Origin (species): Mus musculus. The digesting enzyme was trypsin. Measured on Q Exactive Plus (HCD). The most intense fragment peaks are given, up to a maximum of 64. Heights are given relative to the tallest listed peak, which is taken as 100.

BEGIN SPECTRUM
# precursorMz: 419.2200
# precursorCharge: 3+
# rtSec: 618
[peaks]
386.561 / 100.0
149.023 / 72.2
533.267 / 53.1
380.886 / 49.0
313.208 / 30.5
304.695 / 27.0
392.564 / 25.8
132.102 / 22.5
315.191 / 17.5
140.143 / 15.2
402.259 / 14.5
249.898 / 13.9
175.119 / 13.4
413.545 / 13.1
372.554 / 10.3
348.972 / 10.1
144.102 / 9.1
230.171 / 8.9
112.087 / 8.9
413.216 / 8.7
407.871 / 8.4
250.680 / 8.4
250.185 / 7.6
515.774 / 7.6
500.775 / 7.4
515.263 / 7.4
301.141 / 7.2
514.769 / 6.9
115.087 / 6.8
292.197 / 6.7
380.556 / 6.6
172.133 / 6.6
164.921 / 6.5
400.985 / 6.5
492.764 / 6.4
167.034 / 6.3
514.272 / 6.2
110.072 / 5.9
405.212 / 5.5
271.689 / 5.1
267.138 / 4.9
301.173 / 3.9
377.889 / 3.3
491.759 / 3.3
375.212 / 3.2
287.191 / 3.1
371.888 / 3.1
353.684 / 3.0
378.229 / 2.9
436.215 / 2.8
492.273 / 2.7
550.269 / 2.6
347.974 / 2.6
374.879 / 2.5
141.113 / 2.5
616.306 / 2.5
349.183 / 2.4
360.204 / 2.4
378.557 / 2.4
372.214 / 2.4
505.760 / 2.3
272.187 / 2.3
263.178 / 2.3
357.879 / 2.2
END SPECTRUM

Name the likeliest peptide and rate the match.
(+229.16)-RRT(+79.97)PSSSR 0.95

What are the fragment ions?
{"112.087": "immonium R-NH3", "175.119": "y1", "230.171": "whole tag", "263.178": "b2-NH3++", "267.138": "y5++", "271.689": "b2++", "313.208": "b3-H3PO4++", "349.183": "y3", "353.684": "b3-NH3++", "386.561": "precursor-H3PO4+++", "413.216": "precursor-H2O+++", "413.545": "precursor-NH3+++", "436.215": "y4", "533.267": "y5", "616.306": "y6-H3PO4"}

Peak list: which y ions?
y1, y3, y4 and y5.

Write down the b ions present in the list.
b2.

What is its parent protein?
Serine and arginine-rich splicing factor 11 (Srsf11, E9Q6E5), residues 286 to 293.

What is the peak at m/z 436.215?
For m/z 436.215, the assignment is y4: the last 4 residues (SSSR), charge 1+.